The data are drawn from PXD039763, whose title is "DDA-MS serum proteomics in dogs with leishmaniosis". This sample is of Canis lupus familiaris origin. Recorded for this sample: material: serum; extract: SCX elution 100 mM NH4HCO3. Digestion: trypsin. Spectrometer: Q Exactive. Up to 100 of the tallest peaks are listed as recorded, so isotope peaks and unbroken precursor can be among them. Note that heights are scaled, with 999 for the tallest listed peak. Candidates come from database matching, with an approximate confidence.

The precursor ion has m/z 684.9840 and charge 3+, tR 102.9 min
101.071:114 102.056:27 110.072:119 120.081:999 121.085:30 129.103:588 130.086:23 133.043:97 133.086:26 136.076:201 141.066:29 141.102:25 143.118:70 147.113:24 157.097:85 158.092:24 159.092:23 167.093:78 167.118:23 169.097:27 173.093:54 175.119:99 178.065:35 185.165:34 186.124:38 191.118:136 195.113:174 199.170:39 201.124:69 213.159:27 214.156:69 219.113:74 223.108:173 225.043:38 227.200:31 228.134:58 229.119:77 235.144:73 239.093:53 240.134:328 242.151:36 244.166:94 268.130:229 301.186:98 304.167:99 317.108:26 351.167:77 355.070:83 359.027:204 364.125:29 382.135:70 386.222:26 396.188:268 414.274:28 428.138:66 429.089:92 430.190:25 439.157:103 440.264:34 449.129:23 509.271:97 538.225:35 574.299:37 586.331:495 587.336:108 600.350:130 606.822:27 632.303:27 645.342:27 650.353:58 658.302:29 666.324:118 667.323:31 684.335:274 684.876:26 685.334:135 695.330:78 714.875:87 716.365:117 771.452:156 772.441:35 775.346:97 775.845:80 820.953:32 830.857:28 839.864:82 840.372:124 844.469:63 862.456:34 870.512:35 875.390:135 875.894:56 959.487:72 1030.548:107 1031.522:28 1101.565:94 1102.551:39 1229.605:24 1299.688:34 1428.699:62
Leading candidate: GVFAEC[Carbamidomethyl]C[Carbamidomethyl]QAADKAAC[Carbamidomethyl]LGPK [99%]
Modified residues: carbamidomethylation on C6, carbamidomethylation on C7 and carbamidomethylation on C15; Calculated mass: 2051.9227 Da; Explained intensity: 38%; Cleavages seen: 17 of 18; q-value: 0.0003; Protein's organism: Canis lupus; Stretches of unproven order: G1-V2
Assignments: 101.071 [imm. Q], 102.056 [imm. E], 120.081 [imm. F], 121.085 [imm. F M+1], 129.103 [a(2)], 130.086 [y(1)-NH3], 133.043 [imm. C(cam)], 147.113 [y(1)], 157.097 [b(2)], 244.166 [y(2)], 301.186 [y(3)], 304.167 [b(3)], 414.274 [y(4)], 449.129 [internal C[Carbamidomethyl]C[Carbamidomethyl]Q], 574.299 [y(5)], 645.342 [y(6)], 695.330 [y(13)^2], 716.365 [y(7)], 775.346 [y(14)^2], 775.845 [y(14)^2 M+1], 830.857 [y(15)-H2O^2], 839.864 [y(15)^2], 840.372 [y(15)^2 M+1], 844.469 [y(8)], 875.390 [y(16)^2], 875.894 [y(16)^2 M+1], 959.487 [y(9)], 1030.548 [y(10)], 1101.565 [y(11)], 1229.605 [y(12)]